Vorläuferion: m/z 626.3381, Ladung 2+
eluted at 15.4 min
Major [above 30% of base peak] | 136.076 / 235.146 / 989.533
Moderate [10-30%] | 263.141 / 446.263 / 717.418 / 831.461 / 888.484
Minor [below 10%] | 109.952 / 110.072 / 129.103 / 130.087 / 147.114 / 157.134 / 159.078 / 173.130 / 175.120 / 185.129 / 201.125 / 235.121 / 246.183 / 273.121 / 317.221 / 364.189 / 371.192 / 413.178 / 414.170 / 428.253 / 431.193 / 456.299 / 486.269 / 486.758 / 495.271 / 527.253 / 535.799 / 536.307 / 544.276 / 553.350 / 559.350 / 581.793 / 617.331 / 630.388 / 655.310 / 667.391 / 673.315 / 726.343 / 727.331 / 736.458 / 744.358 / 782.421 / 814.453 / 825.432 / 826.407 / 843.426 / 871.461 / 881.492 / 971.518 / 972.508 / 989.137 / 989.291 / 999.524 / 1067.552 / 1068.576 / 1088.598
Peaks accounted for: 147.114 y1 | 246.183 y2 | 317.221 y3 | 446.263 y4 | 559.350 y5 | 630.388 y6 | 717.418 y7 | 831.461 y8 | 888.484 y9 | 989.533 y10 | 495.271 y10(2+) | 1088.598 y11 | 263.141 b2 | 364.189 b3 | 129.103 y1-H2O | 130.087 y1-NH3 | 428.253 y4-H2O | 871.461 y9-NH3 | 971.518 y10-H2O | 972.508 y10-NH3 | 486.269 y10-H2O(2+) | 486.758 y10-NH3(2+) | 535.799 y11-H2O(2+) | 235.146 a2 | 617.331 precursor-H2O(2+) | 159.078 int(TG) | 173.130 int(VT-CO) | 201.125 int(VT) | 273.121 int(TGN) | 136.076 imm(Y)
Proposed peptide: YVTGNSAIEAVK
Estimated probability: 99%
Close rivals: nothing close
Molecular formula: C55H90N14O19
Precursor mass error: +8.8 ppm
Share of listed intensity explained: 82%
Protein match: Cysteine synthase (DEACI_0293, A0A8S0X182)
Precursor neutral mass: 1250.662 Da
Order not fixed by the main ion series: none
Likely interfering peptide: LAGEVDNPPLAR, charge 2, m/z 626.35; its peaks: 175.120 y1 | 185.129 b2 | 371.192 b4 | 456.299 y4 | 553.350 y5 | 667.391 y6 | 782.421 y7 | 881.492 y8 | 1067.552 y10

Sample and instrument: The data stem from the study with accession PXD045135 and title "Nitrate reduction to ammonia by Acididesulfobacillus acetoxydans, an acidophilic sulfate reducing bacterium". Origin (species): Acididesulfobacillus acetoxydans. Sample conditions: strain: DSM 29876; material: cells; medium: anoxic basal medium with glycerol and yeast extract; time: mid-exponential phase; treatment: nitrate as electron acceptor (20 mM nitrate). Protease used: trypsin. Note that the data were acquired on Orbitrap Exploris 480 with HCD fragmentation.